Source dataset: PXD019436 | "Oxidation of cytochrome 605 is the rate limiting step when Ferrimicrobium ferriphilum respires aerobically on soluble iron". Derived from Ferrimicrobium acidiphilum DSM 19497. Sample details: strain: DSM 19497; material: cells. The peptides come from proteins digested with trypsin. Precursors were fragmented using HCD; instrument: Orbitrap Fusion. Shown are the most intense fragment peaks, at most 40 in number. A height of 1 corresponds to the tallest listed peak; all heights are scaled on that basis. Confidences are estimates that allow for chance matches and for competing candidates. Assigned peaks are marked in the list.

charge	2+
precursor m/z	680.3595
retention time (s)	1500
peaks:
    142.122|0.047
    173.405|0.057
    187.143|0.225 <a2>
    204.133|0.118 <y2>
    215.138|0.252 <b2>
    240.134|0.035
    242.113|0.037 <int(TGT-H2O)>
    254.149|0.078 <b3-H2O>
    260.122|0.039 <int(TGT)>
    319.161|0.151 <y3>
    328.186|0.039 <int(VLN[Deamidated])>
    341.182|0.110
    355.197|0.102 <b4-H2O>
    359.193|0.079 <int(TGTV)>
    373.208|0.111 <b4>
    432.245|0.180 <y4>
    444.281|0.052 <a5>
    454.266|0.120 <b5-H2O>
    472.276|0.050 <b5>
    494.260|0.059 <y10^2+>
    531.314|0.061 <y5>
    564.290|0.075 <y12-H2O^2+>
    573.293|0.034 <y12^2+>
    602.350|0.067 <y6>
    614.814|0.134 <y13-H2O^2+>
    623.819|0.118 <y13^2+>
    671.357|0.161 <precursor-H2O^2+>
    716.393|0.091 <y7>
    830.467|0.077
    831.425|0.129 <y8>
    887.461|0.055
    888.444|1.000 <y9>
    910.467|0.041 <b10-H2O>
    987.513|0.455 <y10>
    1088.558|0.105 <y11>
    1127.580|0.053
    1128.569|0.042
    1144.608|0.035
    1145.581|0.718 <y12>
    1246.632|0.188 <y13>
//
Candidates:
  ITGTVGN[Deamidated]NAVLN[Deamidated]GK 95%
  ITGTVGNN[Deamidated]AVLN[Deamidated]GK 5%
The peaks do not settle the modification site.
Elemental formula: C57H98N16O22; Precursor mass error: +0.2 ppm; Cleavages seen: 12 of 13; Taxon: Ferrimicrobium acidiphilum; Precursor neutral mass: 1358.704 Da; Order not fixed by the main ion series: G13-K14